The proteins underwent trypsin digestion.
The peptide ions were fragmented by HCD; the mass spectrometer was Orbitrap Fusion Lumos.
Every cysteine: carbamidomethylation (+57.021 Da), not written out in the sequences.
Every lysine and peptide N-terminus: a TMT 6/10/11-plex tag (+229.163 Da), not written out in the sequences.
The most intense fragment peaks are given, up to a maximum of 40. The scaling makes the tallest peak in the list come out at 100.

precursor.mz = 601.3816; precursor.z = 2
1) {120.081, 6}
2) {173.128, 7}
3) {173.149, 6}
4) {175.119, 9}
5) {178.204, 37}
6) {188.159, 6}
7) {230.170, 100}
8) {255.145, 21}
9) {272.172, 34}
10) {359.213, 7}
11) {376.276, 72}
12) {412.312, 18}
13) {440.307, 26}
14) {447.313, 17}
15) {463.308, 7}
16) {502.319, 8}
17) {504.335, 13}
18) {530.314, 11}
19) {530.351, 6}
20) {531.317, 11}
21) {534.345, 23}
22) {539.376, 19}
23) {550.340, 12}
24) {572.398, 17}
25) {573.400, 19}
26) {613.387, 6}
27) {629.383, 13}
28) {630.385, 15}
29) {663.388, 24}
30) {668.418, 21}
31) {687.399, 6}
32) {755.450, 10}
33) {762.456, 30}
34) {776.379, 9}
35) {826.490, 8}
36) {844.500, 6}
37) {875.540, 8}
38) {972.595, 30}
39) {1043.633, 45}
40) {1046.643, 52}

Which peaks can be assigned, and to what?
- whole tag, 230.170
- y1, 376.276
- a2, 412.312
- b2, 440.307
- y2, 447.313
- y3, 534.345
- b3, 539.376
- y4, 663.388
- b4, 668.418
- b5, 755.450
- y5, 762.456
- b6, 826.490
- y6, 875.540

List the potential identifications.
PIVESAK, probability 90%

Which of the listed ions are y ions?
y1, y2, y3, y4, y5 and y6.

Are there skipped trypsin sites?
No missed cleavages.

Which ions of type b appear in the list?
b2, b3, b4, b5 and b6.

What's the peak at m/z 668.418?
Peak at m/z 668.418, assigned b4: the first 4 residues (PIVE), charge 1+.